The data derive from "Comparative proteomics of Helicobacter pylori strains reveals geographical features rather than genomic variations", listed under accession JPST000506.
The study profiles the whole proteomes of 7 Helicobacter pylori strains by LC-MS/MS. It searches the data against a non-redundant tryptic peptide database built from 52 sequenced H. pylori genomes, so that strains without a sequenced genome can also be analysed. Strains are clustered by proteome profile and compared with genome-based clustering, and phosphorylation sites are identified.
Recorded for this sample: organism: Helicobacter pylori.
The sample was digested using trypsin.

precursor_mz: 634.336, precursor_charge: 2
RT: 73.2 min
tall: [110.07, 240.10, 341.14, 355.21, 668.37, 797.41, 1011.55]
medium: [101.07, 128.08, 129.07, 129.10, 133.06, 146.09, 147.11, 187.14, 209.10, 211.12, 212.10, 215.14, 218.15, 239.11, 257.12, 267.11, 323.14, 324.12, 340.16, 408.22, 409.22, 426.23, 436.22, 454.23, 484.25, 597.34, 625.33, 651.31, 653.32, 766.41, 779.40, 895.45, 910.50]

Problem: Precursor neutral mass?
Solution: Result 1266.657 Da; calc: (m/z − 1.00728) × 2.

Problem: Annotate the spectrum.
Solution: {"147.11": "y1 +K", "218.15": "y2 +A", "355.21": "y3 +H", "484.25": "y4 +E", "597.34": "y5 +L", "668.37": "y6 +A", "797.41": "y7 +E", "910.50": "y8 +I", "1011.55": "y9 +T", "257.12": "b2 +QQ", "129.10": "y1-H2O", "779.40": "y7-H2O", "239.11": "b2-H2O", "240.10": "b2-NH3", "340.16": "b3-H2O", "341.14": "b3-NH3", "454.23": "b4-NH3", "653.32": "b6-H2O", "766.41": "b7-H2O", "895.45": "b8-H2O", "101.07": "a1", "625.33": "precursor-H2O++", "187.14": "int. TI-CO", "209.10": "int. HA", "215.14": "int. TI", "267.11": "int. EH", "110.07": "imm(H)"}

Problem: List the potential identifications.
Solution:
  QQTIEALEHAK 0.99

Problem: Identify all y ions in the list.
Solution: y1, y2, y3, y4, y5, y6, y7, y8 and y9.

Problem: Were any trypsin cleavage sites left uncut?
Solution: No missed cleavages.

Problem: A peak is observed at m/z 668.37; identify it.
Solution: m/z 668.37 = y6; the last 6 residues (ALEHAK), charge 1+.

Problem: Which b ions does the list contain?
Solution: b2.